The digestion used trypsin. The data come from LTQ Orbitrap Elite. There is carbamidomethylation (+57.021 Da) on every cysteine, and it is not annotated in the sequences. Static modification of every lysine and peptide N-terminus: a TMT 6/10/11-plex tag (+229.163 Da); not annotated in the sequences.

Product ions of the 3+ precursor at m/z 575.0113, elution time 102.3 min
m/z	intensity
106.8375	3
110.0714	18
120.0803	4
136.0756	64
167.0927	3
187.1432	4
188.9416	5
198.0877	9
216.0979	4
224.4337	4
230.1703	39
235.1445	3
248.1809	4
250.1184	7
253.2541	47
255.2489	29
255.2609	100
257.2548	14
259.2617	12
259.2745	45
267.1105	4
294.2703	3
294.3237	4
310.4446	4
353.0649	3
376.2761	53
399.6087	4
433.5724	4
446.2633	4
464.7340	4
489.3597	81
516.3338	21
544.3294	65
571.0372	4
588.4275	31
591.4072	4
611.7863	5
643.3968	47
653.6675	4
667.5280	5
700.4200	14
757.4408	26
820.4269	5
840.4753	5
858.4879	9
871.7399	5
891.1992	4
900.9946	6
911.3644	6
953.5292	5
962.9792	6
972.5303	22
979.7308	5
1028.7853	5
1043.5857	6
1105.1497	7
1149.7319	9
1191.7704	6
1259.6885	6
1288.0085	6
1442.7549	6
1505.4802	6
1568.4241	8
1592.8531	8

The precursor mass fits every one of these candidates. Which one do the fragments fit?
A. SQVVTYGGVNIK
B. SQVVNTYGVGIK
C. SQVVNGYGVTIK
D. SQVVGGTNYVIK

Answer: D (SQVVGGTNYVIK).

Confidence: 0.99
Ion assignments: y_2 at 489.3597, b_3 at 544.3294, imm. Y at 136.0756, y_1 at 376.2761, b_4 at 643.3968, cleaved tag at 230.1703, y_3 at 588.4275, b_6 at 757.4408, b_8 at 972.5303, a_3 at 516.3338, b_5 at 700.4200, b_7 at 858.4879, internal TN-H2O at 198.0877, b_7-H2O at 840.4753, internal TN at 216.0979